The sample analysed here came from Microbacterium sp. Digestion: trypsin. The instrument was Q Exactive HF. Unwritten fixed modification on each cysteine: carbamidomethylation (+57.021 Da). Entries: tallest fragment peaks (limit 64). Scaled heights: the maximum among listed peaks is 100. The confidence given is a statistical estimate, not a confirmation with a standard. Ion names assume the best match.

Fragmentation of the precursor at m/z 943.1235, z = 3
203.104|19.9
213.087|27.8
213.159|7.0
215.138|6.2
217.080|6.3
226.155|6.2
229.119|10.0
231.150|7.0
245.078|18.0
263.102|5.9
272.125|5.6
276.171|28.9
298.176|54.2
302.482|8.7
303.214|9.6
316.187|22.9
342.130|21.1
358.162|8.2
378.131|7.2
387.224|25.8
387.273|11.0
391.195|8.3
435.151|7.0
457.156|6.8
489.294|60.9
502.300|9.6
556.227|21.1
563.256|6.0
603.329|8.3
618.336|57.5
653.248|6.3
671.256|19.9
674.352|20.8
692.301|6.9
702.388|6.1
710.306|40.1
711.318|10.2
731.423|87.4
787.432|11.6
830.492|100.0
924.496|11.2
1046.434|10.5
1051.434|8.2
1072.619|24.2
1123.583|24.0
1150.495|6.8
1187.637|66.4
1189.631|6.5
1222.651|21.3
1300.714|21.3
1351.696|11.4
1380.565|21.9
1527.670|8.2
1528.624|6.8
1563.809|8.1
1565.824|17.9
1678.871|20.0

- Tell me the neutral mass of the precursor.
  Neutral mass: 2826.349 Da; formula: (m/z − 1.00728) × 3.

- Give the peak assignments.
  303.214 y2 +RK; 489.294 y3 +W; 618.336 y4 +E; 731.423 y5 +I; 830.492 y6 +V; 1072.619 y8 +EI; 1187.637 y9 +D; 1300.714 y10 +L; 276.171 b2 +FK; 391.195 b3 +D; 710.306 b6 +GFD; 1051.434 b9 +PDE; 1150.495 b10 +V; 1380.565 b12 +DD; 692.301 b6-H2O; 213.087 int. DP; 213.159 int. IV; 217.080 int. DE-CO; 229.119 int. EV; 245.078 int. DE; 263.102 int. FD; 342.130 int. PDE; 358.162 int. LDE; 378.131 int. DDF; 435.151 int. DGFD; 457.156 int. DPDE; 556.227 int. PDEVD; 671.256 int. PDEVDD

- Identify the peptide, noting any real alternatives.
  FKDGFDPDEVDDFLDEIVIEWRK
Confidence: 0.99
Other candidates: none found
Likely also present: TTIAMGEESTEITLEVAQHLGDDLVR, 3+, precursor 943.46. Ions: 203.104 b2; 316.187 b3; 387.224 b4; 387.273 y3; 502.300 y4; 787.432 y7; 1123.583 y10; 1222.651 y11; 1351.696 y12; 1565.824 y14